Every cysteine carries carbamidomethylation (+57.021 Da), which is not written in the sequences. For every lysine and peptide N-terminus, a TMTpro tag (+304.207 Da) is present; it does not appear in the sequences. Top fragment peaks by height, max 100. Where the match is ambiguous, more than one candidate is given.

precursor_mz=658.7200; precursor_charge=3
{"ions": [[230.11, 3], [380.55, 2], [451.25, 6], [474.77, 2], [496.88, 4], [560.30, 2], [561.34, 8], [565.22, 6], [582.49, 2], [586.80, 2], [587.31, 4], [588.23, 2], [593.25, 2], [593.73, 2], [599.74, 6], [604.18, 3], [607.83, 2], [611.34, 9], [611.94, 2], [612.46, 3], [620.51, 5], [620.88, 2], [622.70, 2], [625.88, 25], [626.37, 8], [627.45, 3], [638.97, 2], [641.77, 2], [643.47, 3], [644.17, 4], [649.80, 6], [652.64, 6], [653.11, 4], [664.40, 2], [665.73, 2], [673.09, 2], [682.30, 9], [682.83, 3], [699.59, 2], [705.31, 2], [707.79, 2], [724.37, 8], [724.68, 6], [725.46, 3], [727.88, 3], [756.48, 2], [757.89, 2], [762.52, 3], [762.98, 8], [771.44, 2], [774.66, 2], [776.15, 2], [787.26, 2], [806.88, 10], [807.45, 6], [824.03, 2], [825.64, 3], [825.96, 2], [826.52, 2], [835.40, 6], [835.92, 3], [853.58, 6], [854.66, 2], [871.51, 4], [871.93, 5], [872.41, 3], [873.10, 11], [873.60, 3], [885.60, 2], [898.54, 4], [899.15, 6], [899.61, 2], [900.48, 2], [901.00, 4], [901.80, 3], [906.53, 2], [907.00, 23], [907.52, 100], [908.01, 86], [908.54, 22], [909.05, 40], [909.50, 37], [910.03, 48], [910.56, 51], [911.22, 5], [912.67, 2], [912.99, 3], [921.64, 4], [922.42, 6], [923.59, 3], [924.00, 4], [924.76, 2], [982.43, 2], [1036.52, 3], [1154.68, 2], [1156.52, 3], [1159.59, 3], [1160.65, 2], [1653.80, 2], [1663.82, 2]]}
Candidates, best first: {"GPTKEELCK": 0.90}
Molecular formula: C68[13C]21H151N15[15N]6O25S
Bond coverage: 7 of 8
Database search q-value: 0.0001
Protein match: Protein Niban 2 (NIBAN2, Q96TA1)
Precursor neutral mass: 1973.138 Da
Stretches of unproven order: P2-T3
Assigned peaks:
625.88	b6++
806.88	y8++
611.34	y2
682.30	b7++
561.34	b5++
724.37	y3
853.58	y4
451.25	y1
496.88	b4++
762.52	b8++
982.43	y5
854.66	y4 13C
560.30	b3

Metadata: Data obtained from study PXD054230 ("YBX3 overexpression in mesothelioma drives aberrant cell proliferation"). The sample is from Homo sapiens. Sample conditions: material: cultured cells; mixed conditions: mesothelioma patient-derived cell lines 7T, 8T, 13T and healthy primary control cells. Proteins were proteolysed with trypsin. Fragmentation by CID; spectra measured on Orbitrap Fusion Lumos. The fragment scans are low resolution (about ±0.5 m/z).